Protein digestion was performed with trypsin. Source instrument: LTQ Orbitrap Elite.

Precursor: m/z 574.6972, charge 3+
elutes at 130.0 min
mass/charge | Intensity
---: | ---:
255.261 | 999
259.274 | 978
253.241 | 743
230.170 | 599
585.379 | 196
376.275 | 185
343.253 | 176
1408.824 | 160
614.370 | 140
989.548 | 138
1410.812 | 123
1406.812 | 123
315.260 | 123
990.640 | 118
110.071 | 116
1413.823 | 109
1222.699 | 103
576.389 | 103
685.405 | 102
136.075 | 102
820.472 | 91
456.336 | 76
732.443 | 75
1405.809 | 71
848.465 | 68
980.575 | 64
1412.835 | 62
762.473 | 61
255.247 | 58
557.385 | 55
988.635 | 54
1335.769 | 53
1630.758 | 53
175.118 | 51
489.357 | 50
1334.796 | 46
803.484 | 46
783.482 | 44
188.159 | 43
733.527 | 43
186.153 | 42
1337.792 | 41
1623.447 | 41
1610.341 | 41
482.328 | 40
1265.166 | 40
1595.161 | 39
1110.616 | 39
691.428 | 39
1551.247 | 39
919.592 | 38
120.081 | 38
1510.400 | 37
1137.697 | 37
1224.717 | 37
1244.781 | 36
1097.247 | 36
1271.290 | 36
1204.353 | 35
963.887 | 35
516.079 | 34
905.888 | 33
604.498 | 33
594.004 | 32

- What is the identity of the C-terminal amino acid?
  K, lysine.

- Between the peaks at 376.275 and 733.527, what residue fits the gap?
  The separation is 357.252, consistent with lysine (K) with a TMT 6/10/11-plex tag at residue mass 357.258.

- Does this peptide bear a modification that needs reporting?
  Yes. Mods: a TMT 6/10/11-plex tag on the N-terminus, a TMT 6/10/11-plex tag on K8 and a TMT 6/10/11-plex tag on K9.

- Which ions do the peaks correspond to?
  - y1 +K(tmt), 376.275
- y2 +K(tmt), 733.527
- y4 +AD, 919.592
- y5 +A, 990.640
- y6 +F, 1137.697
- b1 +(tmt)-L, 343.253
- b2 +L, 456.336
- b3 +E, 585.379
- b4 +F, 732.443
- b5 +A, 803.484
- b7 +AD, 989.548
- a1, 315.260
- a3, 557.385
- imm(F), 120.081
- cleaved tag, 230.170

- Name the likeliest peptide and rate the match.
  {"(tmt)-LLEFAADK(tmt)K(tmt)": "confident, 99%"}

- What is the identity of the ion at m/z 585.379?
  It is b3 at m/z 585.379: the first 3 residues (LLE), charge 1+.

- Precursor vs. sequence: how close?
  From the calculated m/z, 574.6971, an error of +0.1 ppm follows.